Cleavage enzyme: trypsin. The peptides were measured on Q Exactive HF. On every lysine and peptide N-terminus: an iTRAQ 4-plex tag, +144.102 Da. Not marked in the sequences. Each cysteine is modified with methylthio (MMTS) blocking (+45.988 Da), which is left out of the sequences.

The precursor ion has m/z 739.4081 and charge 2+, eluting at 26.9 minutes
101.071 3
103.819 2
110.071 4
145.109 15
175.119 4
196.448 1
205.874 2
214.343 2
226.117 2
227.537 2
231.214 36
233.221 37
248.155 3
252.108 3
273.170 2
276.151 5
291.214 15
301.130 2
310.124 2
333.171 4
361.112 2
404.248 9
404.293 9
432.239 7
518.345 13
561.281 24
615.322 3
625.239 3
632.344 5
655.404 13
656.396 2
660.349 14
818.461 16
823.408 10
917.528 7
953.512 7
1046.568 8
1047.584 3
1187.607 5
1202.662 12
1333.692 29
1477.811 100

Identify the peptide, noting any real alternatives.
MGVEVYHNLK
P(correct): 99%

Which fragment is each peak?
110.07,imm. H
145.11,tag ion
248.16,a1
276.15,b1
291.21,y1
333.17,b2
404.25,a3
404.29,y2
432.24,b3
518.35,y3
561.28,b4
655.40,y4
660.35,b5
818.46,y5
823.41,b6
917.53,y6
1046.57,y7
1187.61,b9
1202.66,y9
1477.81,parent

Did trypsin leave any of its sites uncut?
It has none.

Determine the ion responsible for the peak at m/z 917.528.
m/z 917.528 is labelled y6, which refers to the last 6 residues (VYHNLK), charge 1+.

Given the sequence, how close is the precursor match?
Calculation gives m/z 739.4074, hence an error of +0.9 ppm.